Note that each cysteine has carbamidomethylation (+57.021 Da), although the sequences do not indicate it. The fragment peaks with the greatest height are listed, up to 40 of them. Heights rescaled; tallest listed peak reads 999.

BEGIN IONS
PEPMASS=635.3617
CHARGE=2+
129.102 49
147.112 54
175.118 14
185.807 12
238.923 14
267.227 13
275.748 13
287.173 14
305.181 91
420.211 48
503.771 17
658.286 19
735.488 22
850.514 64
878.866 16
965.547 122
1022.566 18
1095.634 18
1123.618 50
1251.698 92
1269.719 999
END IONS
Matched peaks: {"y1": 147.112, "y3": 305.181, "y4": 420.211, "b7": 735.488, "b8": 850.514, "b9": 965.547, "b10": 1022.566, "b11": 1123.618, "y1-H2O": 129.102, "y3-H2O": 287.173, "prec": 1269.719}
Proposed sequence: RPLVGVIDDGTK
Certainty: probable, 90%
Modifications: none | Chemical formula: C55H96N16O18 | Calculated monoisotopic mass: 1268.7089 Da | Explained intensity: 87% | Cleavages seen: 5 of 11 | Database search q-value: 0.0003 | Order not fixed by the main ion series: R1-I7

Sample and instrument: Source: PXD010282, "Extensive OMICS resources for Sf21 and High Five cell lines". Species in the dataset: Spodoptera frugiperda and Trichoplusia ni. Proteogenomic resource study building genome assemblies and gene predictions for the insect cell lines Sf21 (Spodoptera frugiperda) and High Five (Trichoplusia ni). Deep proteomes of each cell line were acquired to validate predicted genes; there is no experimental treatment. The sample: strain: High Five; material: cells; extract: tryptic peptides, high pH reversed-phase prefractionated; method: MaxQuant Andromeda peak list, HCD FTMS. Proteins were digested with trypsin. The software merged each recognised isotope cluster into one peak at charge 1.